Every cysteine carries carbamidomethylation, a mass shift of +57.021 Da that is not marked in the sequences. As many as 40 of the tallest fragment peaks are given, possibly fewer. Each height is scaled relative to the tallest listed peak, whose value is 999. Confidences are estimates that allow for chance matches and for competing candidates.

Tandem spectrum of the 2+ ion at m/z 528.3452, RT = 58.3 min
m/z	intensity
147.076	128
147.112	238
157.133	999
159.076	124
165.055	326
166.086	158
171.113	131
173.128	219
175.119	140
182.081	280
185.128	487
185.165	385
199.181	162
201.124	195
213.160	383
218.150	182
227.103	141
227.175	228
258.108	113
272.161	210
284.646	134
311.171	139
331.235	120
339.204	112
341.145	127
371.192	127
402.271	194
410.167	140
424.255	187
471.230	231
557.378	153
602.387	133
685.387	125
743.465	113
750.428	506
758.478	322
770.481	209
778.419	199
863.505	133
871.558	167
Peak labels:
y1 147.11
y2 218.15
y3 331.24
y4 402.27
y6 602.39
y8 758.48
y9 871.56
b2 185.13
y2-NH3 201.12
a2 157.13
SLA internal 272.16
Likeliest peptide: AILGVSLAIAK (99%)
Modified residues: none | Chemical formula: C49H90N12O13 | Monoisotopic mass: 1054.6750 Da | Bond coverage: 7 of 10 | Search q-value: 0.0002 | Species: Madurella mycetomatis | Cleavage: one end was not made by the enzyme | Stretches of unproven order: A1-I2, G4-V5, S6-L7

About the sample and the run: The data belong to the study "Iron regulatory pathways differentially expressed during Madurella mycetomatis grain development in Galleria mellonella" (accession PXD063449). In terms of species, the sample is from Madurella mycetomatis. Mycelia grown 7 days in iron-deplete medium, ground in liquid nitrogen, SDS lysis, FASP tryptic digest; 250 ng peptides on Dionex RSLCnano with Q Exactive, 2 h 13 min gradient, Top15 DDA; Proteome Discoverer search. Experimental condition: strain: MM55; material: mycelia; treatment: iron limitation; time: 7 days; medium: iron-deplete yeast nitrogen base with glucose and glutamine, pH 6.5; extract: SDS lysate, FASP tryptic digest. The protease used was trypsin. Fragment spectra were generated by HCD and measured on Q Exactive.